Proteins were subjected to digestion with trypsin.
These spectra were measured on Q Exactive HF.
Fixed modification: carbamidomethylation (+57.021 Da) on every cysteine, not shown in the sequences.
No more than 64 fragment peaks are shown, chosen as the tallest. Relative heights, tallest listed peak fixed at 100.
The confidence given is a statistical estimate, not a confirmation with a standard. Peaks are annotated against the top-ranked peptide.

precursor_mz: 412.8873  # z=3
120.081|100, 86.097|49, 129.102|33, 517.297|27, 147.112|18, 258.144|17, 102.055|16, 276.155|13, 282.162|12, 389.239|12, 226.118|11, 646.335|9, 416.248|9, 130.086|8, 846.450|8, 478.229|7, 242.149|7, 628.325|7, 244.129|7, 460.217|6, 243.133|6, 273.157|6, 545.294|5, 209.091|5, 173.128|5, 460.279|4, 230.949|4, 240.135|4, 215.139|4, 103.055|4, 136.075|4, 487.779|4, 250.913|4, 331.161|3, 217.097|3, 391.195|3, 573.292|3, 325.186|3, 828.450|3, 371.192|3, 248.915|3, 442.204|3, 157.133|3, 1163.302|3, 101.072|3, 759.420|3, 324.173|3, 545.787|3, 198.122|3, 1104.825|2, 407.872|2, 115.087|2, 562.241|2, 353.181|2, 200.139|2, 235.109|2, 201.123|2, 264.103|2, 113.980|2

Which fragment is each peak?
147.112 (y1 +K); 276.155 (y2 +E); 389.239 (y3 +L); 460.279 (y4 +A); 517.297 (y5 +G); 646.335 (y6 +E); 759.420 (y7 +I); 846.450 (y8 +S); 487.779 (y9^2 +K); 545.294 (y10^2 +D); 391.195 (b3 +FDK); 478.229 (b4 +S); 129.102 (y1-H2O); 130.086 (y1-NH3); 258.144 (y2-H2O); 628.325 (y6-H2O); 828.450 (y8-H2O); 460.217 (b4-H2O); 573.292 (b5-H2O); 235.109 (a2); 173.128 (internal SI-CO); 201.123 (internal SI); 215.139 (internal IE-CO); 242.149 (internal GAL); 243.133 (internal IE); 244.129 (internal DK); 331.161 (internal DKS); 371.192 (internal IEGA); 86.097 (imm(L/I)); 102.055 (imm(E)); 120.081 (imm(F))

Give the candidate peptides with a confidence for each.
FDKSIEGALEK
Confidence in the match: secure, 99%
Runners-up: n/a